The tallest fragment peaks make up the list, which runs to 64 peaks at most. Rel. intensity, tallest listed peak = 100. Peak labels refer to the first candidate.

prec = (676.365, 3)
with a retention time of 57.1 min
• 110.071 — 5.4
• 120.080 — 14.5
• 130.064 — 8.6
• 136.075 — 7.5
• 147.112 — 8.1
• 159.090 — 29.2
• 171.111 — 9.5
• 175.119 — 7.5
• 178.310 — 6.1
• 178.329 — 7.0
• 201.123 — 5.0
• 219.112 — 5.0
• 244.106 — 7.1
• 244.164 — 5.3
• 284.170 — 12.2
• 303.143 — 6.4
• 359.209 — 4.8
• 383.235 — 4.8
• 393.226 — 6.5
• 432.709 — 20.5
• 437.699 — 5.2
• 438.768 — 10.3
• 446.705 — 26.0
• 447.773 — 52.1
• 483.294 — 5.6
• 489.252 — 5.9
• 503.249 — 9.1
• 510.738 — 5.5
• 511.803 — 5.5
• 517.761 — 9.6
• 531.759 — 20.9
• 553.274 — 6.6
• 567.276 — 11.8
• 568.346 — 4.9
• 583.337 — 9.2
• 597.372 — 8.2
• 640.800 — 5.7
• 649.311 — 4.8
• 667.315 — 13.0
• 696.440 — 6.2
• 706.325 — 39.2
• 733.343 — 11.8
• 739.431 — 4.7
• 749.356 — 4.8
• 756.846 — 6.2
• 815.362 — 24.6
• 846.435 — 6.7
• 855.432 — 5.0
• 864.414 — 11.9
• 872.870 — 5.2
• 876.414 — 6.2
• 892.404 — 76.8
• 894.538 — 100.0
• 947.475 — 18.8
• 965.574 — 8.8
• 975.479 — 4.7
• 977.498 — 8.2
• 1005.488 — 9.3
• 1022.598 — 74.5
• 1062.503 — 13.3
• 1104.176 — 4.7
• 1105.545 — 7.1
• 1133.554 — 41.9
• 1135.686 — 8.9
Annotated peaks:
ion	m/z
y1 +K	147.112
y2 +H	284.170
y3 +V	383.235
y5 +TI	597.372
y6 +V	696.440
y8 +PT	894.538
y8^2	447.773
y9 +A	965.574
y9^2	483.294
y10 +G	1022.598
y10^2	511.803
y11 +I	1135.686
y11^2	568.346
b6	649.311
b7 +G	706.325
b8 +W	892.404
b8^2	446.705
b9 +I	1005.488
b9^2	503.249
b10 +G	1062.503
b10^2	531.759
b11 +A	1133.554
b11^2	567.276
y8-H2O^2	438.768
b8-H2O^2	437.699
a8	864.414
a9	977.498
a11	1105.545
int(IG)	171.111
int(TV)	201.123
int(GW)	244.106
imm(H)	110.071
imm(Y)	136.075
imm(W)	159.090
Peptide call: QRGGSYGWIGAPTVTIVHK
Reliability: 0.98
Modifications: none; Formula: C92H143N27O25; Bonds covered: 11 of 18; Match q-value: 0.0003; Protein match: BY PROTMAP: gi|472586130|gb|EMS23658.1| homoisocitrate dehydrogenase [Rhodosporidium toruloides NP11] gi|647397786|emb|CDR41047.1| RHTO0S05e11166g1_1 [Rhodosporidium toruloides] (FGENESH: predicted gene_12.323, A0A0K3CNQ1); Location: 183-201; Organism: Rhodotorula toruloides; Neutral mass: 2026.073 Da; Residues whose order the peaks leave open: Q1-Y6, P12-T13, T15-I16

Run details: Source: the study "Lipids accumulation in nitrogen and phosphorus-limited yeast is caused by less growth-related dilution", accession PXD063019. The study covers Yarrowia lipolytica and Rhodotorula toruloides. Sample conditions: strain: IFO0880; material: cells; method: label-free data-dependent acquisition, Orbitrap Fusion Lumos. Protein digestion was performed with trypsin. Fragmentation type: HCD.